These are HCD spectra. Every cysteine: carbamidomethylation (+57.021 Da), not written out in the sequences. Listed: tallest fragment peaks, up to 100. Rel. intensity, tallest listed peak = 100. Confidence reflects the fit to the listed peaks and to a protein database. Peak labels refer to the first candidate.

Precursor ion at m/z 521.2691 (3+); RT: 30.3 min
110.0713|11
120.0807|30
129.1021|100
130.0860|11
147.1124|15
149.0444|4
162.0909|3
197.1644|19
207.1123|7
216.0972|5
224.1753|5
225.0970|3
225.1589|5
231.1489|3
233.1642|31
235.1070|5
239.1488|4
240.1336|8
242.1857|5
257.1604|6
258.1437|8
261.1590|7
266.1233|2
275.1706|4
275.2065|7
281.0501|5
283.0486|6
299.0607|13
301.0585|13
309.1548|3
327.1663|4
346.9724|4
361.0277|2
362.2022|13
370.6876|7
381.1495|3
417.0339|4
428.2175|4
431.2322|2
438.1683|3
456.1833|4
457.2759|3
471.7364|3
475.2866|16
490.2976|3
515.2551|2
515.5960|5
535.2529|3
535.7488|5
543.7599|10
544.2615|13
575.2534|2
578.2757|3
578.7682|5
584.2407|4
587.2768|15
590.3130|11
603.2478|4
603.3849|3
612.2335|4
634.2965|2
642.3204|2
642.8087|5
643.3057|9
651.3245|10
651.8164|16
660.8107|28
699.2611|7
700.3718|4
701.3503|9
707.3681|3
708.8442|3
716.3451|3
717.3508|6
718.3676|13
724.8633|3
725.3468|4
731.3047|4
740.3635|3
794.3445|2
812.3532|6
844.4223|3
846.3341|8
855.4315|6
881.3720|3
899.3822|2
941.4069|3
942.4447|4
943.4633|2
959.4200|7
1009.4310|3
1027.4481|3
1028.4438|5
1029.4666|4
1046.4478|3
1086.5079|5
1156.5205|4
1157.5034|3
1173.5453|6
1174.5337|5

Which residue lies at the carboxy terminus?
It is lysine (K).

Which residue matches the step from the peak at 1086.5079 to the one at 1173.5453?
A gap of 87.0374 fits serine (S), residue mass 87.0320.

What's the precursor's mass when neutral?
Neutral mass: 1560.785 Da; formula: (m/z − 1.00728) × 3.

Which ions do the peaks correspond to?
110.0713 is H immonium, 120.0807 is F immonium, 129.1021 is y1-H2O, 130.0860 is y1-NH3, 147.1124 is y1, 207.1123 is int(FS-CO), 216.0972 is int(SQ), 224.1753 is b2-H2O, 225.0970 is int(SH), 225.1589 is b2-NH3, 233.1642 is int(IF-CO), 235.1070 is int(FS), 242.1857 is b2, 257.1604 is y2-H2O, 258.1437 is y2-NH3, 261.1590 is int(IF), 266.1233 is int(HQ), 275.1706 is y2, 362.2022 is y3, 381.1495 is int(HQD), 428.2175 is y7++, 457.2759 is y4-H2O, 471.7364 is y8++, 475.2866 is y4, 515.2551 is y9++, 515.5960 is precursor-NH3+++, 535.2529 is b10-H2O++, 535.7488 is b10-NH3++, 543.7599 is y10++, 544.2615 is b10++, 578.2757 is y11-H2O++, 578.7682 is y11-NH3++, 587.2768 is y11++, 590.3130 is y5, 660.8107 is y12++, 701.3503 is y6-NH3, 707.3681 is b7, 708.8442 is y13-NH3++, 717.3508 is y13++, 718.3676 is y6, 844.4223 is b8, 855.4315 is y7, 1086.5079 is y10, 1156.5205 is y11-NH3, 1173.5453 is y11

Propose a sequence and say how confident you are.
KIFSGSSHQDLSQK
Probability correct: 99%